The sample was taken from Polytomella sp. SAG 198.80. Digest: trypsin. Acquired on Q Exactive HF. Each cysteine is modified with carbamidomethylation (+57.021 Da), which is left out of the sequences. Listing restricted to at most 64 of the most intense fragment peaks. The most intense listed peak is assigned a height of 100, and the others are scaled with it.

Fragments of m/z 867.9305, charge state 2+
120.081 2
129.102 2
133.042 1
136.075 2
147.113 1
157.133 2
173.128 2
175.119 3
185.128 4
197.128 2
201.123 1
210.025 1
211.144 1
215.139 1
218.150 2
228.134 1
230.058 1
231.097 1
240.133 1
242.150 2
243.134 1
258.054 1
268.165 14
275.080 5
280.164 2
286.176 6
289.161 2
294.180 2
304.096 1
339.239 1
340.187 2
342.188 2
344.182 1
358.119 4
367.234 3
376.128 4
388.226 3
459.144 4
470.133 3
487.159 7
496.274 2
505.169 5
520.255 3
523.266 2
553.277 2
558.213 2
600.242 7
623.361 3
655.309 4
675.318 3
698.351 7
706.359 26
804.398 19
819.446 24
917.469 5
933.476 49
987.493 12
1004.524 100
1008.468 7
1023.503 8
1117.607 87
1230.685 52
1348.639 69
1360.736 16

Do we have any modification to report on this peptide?
Modifications to report: none.

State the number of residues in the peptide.
Its length is 15 residues.

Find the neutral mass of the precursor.
Using (m/z − 1.00728) × 2, the mass is 1733.846 Da.

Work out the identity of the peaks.
ion	m/z
y1+ +R	175.119
y2+ +N	289.161
y3+ +V	388.226
y6+ +GNF	706.359
y7+ +L	819.446
y8+ +N	933.476
y9+ +A	1004.524
y10+ +L	1117.607
y11+ +L	1230.685
b2+ +CN	275.080
b3+ +T	376.128
b4+ +E	505.169
y9-NH3+	987.493
b2-NH3+	258.054
b3-H2O+	358.119
b4-H2O+	487.159
b5-H2O+	600.242
a1+	133.042
int LA-CO	157.133
int LA	185.128
int EL-CO	215.139
int NL	228.134
int TE	231.097
int EL	243.134
int TEL	344.182
immonium F	120.081

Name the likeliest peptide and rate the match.
CNTELLANLGNFVNR (high)

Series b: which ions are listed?
b2, b3 and b4.

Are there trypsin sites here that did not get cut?
No missed sites.

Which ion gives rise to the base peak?
m/z 1004.524 = y9+; the last 9 residues (ANLGNFVNR), charge 1+.

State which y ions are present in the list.
y1, y2, y3, y6, y7, y8, y9, y10 and y11.